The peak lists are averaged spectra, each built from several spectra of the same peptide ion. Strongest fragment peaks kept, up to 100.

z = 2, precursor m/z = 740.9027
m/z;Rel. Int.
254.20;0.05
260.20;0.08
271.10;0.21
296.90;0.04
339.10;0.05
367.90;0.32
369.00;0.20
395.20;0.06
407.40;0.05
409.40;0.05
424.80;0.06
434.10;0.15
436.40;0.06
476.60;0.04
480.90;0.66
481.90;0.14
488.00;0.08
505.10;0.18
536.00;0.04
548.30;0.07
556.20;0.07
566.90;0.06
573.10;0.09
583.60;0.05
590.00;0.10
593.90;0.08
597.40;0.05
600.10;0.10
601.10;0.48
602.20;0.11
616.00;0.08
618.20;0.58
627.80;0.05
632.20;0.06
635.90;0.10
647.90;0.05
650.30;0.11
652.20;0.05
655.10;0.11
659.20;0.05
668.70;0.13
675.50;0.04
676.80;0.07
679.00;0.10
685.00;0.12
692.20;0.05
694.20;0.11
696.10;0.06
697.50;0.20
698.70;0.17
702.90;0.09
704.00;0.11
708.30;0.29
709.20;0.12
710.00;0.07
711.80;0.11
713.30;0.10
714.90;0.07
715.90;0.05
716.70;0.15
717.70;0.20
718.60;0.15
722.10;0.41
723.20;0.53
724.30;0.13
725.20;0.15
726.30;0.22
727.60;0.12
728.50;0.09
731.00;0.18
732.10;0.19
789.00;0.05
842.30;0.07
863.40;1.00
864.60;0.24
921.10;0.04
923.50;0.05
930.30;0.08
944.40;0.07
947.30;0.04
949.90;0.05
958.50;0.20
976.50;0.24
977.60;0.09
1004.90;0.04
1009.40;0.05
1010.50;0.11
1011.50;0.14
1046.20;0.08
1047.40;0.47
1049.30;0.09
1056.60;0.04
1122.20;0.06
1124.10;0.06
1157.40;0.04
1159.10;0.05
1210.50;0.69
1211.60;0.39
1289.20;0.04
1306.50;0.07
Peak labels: 863.40 y7, 976.50 y8, 1047.40 y9, 1210.50 y10, 271.10 b3, 434.10 b4, 505.10 b5, 618.20 b6, 947.30 b9, 1306.50 b12, 930.30 b9-NH3, 864.60 y7 isotope, 977.60 y8 isotope, 1211.60 y10 isotope
First choice: NGVYALPTMVLFR
ID confidence: very high, 99%
Could also be: none
Modified residues: none; Calculated monoisotopic mass: 1479.7908 Da; Intensity explained: 31%; Backbone bonds with an ion: 6 of 12; Protein match: Thioredoxin-2, mitochondrial (trx2, O94504); Residues: 96-108

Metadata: The sample was taken from Schizosaccharomyces pombe. Which fragmentation method? CID. The fragment scans are low resolution (about ±0.5 m/z).